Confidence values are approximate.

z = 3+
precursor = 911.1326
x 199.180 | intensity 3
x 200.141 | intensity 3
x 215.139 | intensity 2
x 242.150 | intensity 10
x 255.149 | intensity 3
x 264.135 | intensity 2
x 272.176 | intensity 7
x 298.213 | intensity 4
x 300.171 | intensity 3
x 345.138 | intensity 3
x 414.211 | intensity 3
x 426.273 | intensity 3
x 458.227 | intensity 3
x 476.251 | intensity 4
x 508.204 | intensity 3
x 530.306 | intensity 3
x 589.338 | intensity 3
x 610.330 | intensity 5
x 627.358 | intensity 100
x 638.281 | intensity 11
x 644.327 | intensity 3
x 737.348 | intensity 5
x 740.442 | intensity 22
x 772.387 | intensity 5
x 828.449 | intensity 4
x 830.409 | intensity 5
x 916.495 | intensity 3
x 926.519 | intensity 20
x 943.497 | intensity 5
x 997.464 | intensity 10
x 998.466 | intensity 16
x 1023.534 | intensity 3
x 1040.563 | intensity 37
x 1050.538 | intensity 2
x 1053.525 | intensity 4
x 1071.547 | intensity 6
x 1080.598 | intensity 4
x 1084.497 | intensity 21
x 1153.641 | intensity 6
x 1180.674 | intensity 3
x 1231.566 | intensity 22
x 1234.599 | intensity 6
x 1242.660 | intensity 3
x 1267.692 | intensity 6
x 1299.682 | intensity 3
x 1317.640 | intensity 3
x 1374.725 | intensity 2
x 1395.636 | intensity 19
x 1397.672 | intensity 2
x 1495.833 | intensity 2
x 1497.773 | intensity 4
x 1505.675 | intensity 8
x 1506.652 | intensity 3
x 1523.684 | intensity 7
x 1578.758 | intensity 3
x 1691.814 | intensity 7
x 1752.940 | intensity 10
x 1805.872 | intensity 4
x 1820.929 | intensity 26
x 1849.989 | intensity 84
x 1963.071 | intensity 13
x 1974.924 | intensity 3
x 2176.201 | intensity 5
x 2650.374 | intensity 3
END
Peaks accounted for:
int. LQ: 242.150
a2: 272.176
b2: 300.171
int. TEN: 345.138
int. INW: 414.211
int. TENI: 458.227
int. YTEN: 508.204
y4: 530.306
y5-NH3: 610.330
y5: 627.358
y6: 740.442
b7: 830.409
y7: 926.519
b8: 943.497
y8-NH3: 1023.534
y8: 1040.563
b9-H2O: 1053.525
b9: 1071.547
y9: 1153.641
b10: 1234.599
y10: 1267.692
b11-H2O: 1317.640
y12: 1497.773
b13: 1578.758
b14: 1691.814
b15: 1805.872
b16-NH3: 1974.924
Proposed peptide: WLKDGTELQYTENINWIPNQLR, secure
Chemical formula: C124H187N33O37 | Mass error: -0.2 ppm | Explained intensity: 46% | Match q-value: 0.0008 | Organism: Nematostella vectensis | Observed mass: 2730.376 Da

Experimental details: The sample was taken from Nematostella vectensis. The peptides result from digestion with trypsin. What were the spectra measured on? Q Exactive. These are deconvoluted peaks, so an ion of higher charge, the precursor included, can appear at its 1+ m/z.